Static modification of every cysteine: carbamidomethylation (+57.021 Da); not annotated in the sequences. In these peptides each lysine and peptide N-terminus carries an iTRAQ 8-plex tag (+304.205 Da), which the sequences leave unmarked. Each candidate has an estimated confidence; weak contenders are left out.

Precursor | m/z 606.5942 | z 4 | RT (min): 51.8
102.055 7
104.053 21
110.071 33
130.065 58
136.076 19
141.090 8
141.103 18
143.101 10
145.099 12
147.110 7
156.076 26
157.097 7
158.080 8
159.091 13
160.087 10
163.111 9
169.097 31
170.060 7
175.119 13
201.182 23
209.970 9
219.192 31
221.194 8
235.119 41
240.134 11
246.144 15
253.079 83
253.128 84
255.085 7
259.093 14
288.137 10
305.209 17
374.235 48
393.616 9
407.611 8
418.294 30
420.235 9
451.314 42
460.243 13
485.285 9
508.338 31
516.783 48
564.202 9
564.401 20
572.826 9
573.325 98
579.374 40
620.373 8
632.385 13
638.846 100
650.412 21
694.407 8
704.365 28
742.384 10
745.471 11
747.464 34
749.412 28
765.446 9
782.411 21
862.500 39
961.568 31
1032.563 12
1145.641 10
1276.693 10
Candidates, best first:
1. REEAEIIMMVGLPAAGK (confidence 99%)
Elemental formula: C92[13C]14H183N27[15N]2O30S2 | Monoisotopic mass: 2422.3537 Da | Mass error: -2.5 ppm | Matched intensity: 42% | Protein's organism: Penaeus vannamei | Measured neutral mass: 2422.348 Da | Order not shown by the fragments: R1-E5, V10-G11
Peak labels: 451.314 [y1+ +K], 508.338 [y2+ +G], 579.374 [y3+ +A], 650.412 [y4+ +A], 747.464 [y5+ +P], 374.235 [y5++], 460.243 [b5++], 1032.563 [b6+ +I], 516.783 [b6++], 1145.641 [b7+ +I], 573.325 [b7++], 1276.693 [b8+ +M], 638.846 [b8++], 704.365 [b9++ +M], 782.411 [b11++ +VG], 240.134 [PAA internal], 288.137 [MVG internal], 102.055 [imm E], 104.053 [imm M], 305.209 [whole tag]

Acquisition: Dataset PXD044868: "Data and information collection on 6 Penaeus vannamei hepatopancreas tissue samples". The sample is from Penaeus vannamei. Experimental condition: material: hepatopancreas; treatment: white spot syndrome virus infection; time: 12 h post infection. The digestion used trypsin. The spectra were recorded on Q Exactive HF.